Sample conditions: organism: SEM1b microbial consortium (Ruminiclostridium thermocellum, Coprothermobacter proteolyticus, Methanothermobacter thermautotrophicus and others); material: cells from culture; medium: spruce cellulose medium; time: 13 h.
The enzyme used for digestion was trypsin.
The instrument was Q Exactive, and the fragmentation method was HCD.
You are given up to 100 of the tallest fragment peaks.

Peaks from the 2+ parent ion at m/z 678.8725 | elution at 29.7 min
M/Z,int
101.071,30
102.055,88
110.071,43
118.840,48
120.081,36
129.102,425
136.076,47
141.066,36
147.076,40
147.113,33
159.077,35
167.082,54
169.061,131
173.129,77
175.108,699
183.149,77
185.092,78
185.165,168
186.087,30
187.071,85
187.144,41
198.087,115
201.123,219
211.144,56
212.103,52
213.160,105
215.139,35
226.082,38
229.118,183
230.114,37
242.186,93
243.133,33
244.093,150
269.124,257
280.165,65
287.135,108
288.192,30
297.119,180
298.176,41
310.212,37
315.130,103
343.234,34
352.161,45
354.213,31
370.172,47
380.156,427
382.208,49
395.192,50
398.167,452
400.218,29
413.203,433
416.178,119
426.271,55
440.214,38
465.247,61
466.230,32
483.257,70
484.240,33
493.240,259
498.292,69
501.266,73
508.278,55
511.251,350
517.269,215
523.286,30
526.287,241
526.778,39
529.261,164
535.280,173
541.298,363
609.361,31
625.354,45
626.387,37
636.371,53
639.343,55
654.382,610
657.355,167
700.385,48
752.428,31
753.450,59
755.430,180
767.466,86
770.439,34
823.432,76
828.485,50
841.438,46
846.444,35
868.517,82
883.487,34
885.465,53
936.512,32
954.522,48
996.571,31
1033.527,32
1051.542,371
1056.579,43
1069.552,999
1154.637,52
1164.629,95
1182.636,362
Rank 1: EGGATLKPSIDLVG
ID confidence: very strong
Competing matches: none found
Modified residues: none
Molecular formula: C59H101N15O21
Mass error: +0.6 ppm
Cleavages seen: 10 of 13
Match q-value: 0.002
Organism: Acetivibrio thermocellus
Interpreted peaks: 102.06 (a1) | 159.08 (a2) | 167.08 (internal-PS-H2O) | 169.06 (b2-H2O) | 173.13 (internal-SI-CO) | 175.11 (y2) | 185.09 (internal-PS) | 185.17 (internal-LV-CO) | 186.09 (internal-GGA) | 187.07 (b2) | 187.14 (internal-TL-CO) | 201.12 (internal-SI) | 212.10 (internal-GAT-H2O) | 213.16 (internal-LV) | 215.14 (internal-TL) | 226.08 (b3-H2O) | 229.12 (internal-ID) | 230.11 (internal-GAT) | 242.19 (internal-LK) | 244.09 (b3) | 280.17 (internal-PSI-H2O) | 287.14 (a4) | 288.19 (y3) | 297.12 (b4-H2O) | 298.18 (internal-PSI) | 315.13 (b4) | 343.23 (internal-TLK) | 398.17 (b5-H2O) | 413.20 (internal-PSID) | 416.18 (b5) | 426.27 (internal-LKPS) | 498.29 (y5-H2O) | 501.27 (a6) | 511.25 (b6-H2O) | 526.29 (internal-PSIDL) | 529.26 (b6) | 535.28 (b11^2+) | 625.35 (internal-PSIDLV) | 639.34 (b7-H2O) | 657.36 (b7) | 700.39 (y7) | 823.43 (b9-H2O) | 828.49 (y8) | 841.44 (b9) | 936.51 (b10-H2O) | 954.52 (b10) | 1051.54 (b11-H2O) | 1069.55 (b11) | 1154.64 (a12) | 1164.63 (b12-H2O) | 1182.64 (b12)